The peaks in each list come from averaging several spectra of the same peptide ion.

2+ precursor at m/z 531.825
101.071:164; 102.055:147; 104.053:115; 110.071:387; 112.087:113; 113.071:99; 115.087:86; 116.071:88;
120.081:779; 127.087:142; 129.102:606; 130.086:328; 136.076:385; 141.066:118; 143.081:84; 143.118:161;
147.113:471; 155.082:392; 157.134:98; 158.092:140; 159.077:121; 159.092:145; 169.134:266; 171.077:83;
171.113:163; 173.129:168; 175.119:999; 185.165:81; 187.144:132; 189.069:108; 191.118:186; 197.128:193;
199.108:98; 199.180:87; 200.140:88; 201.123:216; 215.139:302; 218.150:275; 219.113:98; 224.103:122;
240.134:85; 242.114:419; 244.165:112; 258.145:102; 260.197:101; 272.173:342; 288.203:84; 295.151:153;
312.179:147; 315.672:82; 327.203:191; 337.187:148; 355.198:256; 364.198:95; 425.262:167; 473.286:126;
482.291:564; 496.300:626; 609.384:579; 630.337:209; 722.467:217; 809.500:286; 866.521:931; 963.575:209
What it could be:
#1 VPGSLIALHR (secure, 99%)
Modified residues: none | Elemental formula: C48H83N15O12 | Calculated monoisotopic mass: 1061.6346 Da | Bonds covered: 9 of 9 | Source protein: 3-demethoxyubiquinol 3-hydroxylase (ubiF, P75728) | Protein's organism: Escherichia coli | Order not shown by the fragments: none
Matched peaks: 175.12 [y(1)]; 312.18 [y(2)]; 425.26 [y(3)]; 496.30 [y(4)]; 609.38 [y(5)]; 722.47 [y(6)]; 809.50 [y(7)]; 866.52 [y(8)]; 963.58 [y(9)]; 482.29 [y(9)(2+)]; 197.13 [b(2)]; 158.09 [y(1)-NH3]; 295.15 [y(2)-NH3]; 473.29 [y(9)-H2O(2+)]; 169.13 [a(2)]; 224.10 [internal PGS-H2O]; 240.13 [internal GSL-H2O]; 242.11 [internal PGS]; 258.15 [internal GSL]; 355.20 [internal PGSL]; 110.07 [immonium H]; 112.09 [immonium R-NH3]

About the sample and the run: Species: Escherichia coli. MS/MS fragmentation: HCD.